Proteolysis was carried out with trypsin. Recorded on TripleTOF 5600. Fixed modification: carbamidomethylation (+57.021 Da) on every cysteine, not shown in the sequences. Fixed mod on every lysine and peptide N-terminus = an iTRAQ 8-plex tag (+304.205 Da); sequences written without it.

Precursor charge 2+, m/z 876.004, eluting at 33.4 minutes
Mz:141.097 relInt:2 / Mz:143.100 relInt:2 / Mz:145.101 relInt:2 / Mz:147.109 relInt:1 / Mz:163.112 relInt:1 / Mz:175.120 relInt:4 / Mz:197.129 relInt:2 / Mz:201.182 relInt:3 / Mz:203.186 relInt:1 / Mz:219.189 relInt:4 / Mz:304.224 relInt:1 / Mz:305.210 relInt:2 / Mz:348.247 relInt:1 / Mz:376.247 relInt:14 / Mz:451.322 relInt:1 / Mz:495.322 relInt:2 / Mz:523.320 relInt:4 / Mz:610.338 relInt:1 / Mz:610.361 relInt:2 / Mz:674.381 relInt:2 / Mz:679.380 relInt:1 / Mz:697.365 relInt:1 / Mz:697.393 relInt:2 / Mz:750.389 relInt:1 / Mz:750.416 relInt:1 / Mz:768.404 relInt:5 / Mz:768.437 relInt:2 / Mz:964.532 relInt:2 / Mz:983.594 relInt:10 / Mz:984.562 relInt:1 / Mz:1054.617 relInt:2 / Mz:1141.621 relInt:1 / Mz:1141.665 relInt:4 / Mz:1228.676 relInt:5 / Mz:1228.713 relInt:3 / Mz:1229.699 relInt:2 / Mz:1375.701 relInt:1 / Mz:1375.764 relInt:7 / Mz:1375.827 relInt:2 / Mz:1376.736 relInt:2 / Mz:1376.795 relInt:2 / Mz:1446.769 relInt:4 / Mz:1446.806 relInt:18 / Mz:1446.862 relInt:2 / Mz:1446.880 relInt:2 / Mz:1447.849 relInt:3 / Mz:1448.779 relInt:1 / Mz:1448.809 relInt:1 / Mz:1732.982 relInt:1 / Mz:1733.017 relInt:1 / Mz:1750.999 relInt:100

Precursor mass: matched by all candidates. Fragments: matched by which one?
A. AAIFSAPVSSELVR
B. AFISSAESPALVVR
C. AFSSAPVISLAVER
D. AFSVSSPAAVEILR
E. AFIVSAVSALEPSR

Chosen: C (AFSSAPVISLAVER). Looking at matched b and y ions, we get 3 for A, 5 for B, 13 for C, 7 for D and 5 for E.

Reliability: almost certain
Peak identities: 175.120 = y1, 376.247 = b1, 495.322 = a2, 523.320 = b2, 610.361 = b3, 674.381 = y6, 679.380 = b4-H2O, 697.393 = b4, 750.416 = b5-H2O, 964.532 = b7, 983.594 = y9, 1054.617 = y10, 1141.665 = y11, 1228.676 = y12, 1375.764 = y13, 1447.849 = b12, 1750.999 = prec